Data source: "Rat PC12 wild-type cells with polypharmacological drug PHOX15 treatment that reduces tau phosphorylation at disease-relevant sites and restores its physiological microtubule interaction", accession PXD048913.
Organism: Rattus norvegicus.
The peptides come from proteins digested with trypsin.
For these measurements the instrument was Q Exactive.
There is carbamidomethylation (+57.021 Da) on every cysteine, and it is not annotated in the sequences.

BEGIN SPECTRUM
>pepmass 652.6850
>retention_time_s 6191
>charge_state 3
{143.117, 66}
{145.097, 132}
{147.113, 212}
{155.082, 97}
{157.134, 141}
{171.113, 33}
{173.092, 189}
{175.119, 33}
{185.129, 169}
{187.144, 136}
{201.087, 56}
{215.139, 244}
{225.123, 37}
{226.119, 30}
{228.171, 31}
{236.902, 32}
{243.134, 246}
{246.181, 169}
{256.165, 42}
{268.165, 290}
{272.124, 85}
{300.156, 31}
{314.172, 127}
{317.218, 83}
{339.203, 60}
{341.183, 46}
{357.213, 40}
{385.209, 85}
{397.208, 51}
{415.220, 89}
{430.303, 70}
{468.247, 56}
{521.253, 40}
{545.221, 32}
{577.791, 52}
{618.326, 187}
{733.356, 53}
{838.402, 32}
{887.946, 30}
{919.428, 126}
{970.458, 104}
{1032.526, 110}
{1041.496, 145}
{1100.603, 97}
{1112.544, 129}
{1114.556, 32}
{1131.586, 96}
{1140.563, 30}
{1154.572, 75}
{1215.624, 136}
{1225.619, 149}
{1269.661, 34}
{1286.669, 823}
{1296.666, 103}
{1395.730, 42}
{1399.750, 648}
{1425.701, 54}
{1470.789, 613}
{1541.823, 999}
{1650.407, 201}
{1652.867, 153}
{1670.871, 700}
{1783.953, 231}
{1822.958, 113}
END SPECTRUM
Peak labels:
147.113	y1
246.181	y2
317.218	y3
430.303	y4
1100.603	y10
1215.624	y11
1286.669	y12
1399.750	y13
1470.789	y14
1541.823	y15
1670.871	y16
1783.953	y17
173.092	b2
415.220	b4
228.171	y2-H2O
1652.867	y16-H2O
155.082	b2-H2O
268.165	b3-H2O
397.208	b4-H2O
468.247	b5-H2O
145.097	a2
143.117	internal AV-CO
171.113	internal AV
187.144	internal TL-CO
201.087	internal EA
215.139	internal TL
225.123	internal LE-H2O
243.134	internal LE
256.165	internal AAI
272.124	internal EAA
300.156	internal IAD
314.172	internal LEA
385.209	internal LEAA
Top hit: ATLEAAIADAEQRGELAVK (0.99)
PTMs: none | Molecular formula: C83H142N24O30 | Monoisotopic mass: 1955.0324 Da | Mass error: +0.4 ppm | Explained intensity: 74% | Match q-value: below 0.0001
Further peaks fit a co-eluting peptide: IAVGSDADVVIWDPDKMK (3+), giving b2 185.129, y5 618.326, y6 733.356, y7 919.428, y9 1131.586